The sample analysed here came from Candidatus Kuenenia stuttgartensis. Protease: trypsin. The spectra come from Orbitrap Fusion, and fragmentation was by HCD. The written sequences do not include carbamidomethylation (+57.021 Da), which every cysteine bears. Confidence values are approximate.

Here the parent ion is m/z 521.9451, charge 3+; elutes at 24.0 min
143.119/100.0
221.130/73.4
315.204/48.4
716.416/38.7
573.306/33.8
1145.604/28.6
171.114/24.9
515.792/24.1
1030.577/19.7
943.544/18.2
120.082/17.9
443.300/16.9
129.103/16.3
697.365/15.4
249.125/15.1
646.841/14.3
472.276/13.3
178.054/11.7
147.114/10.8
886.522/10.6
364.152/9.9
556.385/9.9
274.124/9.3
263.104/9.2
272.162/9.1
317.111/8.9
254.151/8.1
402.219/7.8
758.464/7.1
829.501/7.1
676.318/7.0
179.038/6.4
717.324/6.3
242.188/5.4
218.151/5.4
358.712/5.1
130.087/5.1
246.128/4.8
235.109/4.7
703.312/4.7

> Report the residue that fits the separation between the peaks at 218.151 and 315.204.
Difference 97.053, in line with proline (P) (residue mass 97.053).

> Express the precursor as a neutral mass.
The neutral mass is 1562.813 Da, from (m/z − 1.00728) × 3.

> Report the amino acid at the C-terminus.
Residue: lysine (K).

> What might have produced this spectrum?
- GITFDSGGICLKPAK | 99%

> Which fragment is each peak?
m/z 120.082: immonium F
m/z 129.103: y1-18
m/z 130.087: y1-17
m/z 143.119: a2
m/z 147.114: y1
m/z 171.114: b2
m/z 218.151: y2
m/z 221.130: internal-TF-28
m/z 235.109: internal-FD-28
m/z 242.188: internal-LK
m/z 246.128: internal-IC-28
m/z 249.125: internal-TF
m/z 254.151: b3-18
m/z 263.104: internal-FD
m/z 272.162: b3
m/z 274.124: internal-IC
m/z 315.204: y3
m/z 317.111: internal-DSGG
m/z 358.712: y6(2+)
m/z 364.152: internal-TFD
m/z 402.219: internal-CLK
m/z 443.300: y4
m/z 472.276: y9(2+)
m/z 515.792: y10(2+)
m/z 556.385: y5
m/z 573.306: y11(2+)
m/z 646.841: y12(2+)
m/z 697.365: y13(2+)
m/z 716.416: y6
m/z 717.324: b8-18
m/z 829.501: y7
m/z 886.522: y8
m/z 943.544: y9
m/z 1030.577: y10
m/z 1145.604: y11

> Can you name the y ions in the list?
y1, y2, y3, y4, y5, y6, y7, y8, y9, y10, y11, y12 and y13.

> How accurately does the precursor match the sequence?
Error in ppm: +0.5 (calculated m/z 521.9448).

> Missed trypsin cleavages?
None.

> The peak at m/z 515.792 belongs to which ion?
What appears at m/z 515.792 is y10(2+), namely the last 10 residues (SGGICLKPAK), charge 2+.